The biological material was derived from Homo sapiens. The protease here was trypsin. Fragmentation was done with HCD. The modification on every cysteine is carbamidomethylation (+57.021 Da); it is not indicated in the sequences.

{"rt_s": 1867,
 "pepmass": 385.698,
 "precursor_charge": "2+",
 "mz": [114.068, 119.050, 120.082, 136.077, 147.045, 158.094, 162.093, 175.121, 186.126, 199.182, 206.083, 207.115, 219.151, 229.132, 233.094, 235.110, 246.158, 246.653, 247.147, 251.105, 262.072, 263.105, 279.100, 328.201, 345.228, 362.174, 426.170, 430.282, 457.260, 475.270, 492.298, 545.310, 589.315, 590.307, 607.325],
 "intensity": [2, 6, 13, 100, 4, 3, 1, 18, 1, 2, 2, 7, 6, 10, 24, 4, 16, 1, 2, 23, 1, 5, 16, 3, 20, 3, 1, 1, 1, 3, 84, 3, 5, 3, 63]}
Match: YDFVAR, near certain
Formula: C36H51N9O10; Share of listed intensity explained: 87%; Bonds covered: 5 of 5; Source protein: Epidermal growth factor receptor kinase substrate 8 (EPS8, Q12929); Precursor neutral mass: 769.381 Da
What each peak is:
120.082	Imm-F
136.077	Imm-Y
158.094	y1-17
175.121	y1
219.151	internal FV-28
229.132	y2-17
235.110	internal DF-28
246.158	y2
246.653	y4^2+
247.147	internal FV
251.105	a2
263.105	internal DF
279.100	b2
328.201	y3-17
345.228	y3
362.174	internal DFV
426.170	b3
475.270	y4-17
492.298	y4
589.315	y5-18
607.325	y5